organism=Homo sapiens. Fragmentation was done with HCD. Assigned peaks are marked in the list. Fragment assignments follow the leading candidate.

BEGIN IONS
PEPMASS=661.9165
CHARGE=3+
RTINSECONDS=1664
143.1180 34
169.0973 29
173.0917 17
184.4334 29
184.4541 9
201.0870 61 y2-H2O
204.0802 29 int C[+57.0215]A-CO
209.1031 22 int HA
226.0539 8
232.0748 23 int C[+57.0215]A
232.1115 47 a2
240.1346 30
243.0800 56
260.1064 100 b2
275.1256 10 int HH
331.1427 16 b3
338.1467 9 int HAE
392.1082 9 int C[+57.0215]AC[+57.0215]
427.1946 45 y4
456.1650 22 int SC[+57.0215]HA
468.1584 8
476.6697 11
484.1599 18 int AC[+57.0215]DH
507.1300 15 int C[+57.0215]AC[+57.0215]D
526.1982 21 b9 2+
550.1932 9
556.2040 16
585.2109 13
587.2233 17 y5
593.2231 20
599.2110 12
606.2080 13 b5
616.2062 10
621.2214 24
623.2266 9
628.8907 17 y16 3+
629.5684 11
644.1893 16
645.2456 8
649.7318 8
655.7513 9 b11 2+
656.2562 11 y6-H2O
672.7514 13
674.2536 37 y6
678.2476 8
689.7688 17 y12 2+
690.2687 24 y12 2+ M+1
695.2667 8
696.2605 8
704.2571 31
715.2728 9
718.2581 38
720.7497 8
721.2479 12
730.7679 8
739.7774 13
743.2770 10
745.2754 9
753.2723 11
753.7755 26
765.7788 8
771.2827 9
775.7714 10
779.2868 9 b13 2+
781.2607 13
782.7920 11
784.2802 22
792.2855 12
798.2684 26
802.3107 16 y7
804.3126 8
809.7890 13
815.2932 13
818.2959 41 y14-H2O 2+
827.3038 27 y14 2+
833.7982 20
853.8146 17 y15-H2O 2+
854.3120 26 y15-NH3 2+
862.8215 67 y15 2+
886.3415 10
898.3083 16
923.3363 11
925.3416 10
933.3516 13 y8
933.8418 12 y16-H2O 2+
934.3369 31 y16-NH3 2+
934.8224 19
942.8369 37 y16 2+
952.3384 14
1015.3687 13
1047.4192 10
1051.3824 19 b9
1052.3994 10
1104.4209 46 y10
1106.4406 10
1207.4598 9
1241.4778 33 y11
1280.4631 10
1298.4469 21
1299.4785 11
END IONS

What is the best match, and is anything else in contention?
1. VC[+57.0215]AC[+57.0215]DHHGNMQSC[+57.0215]HAEA (confidence 0.99)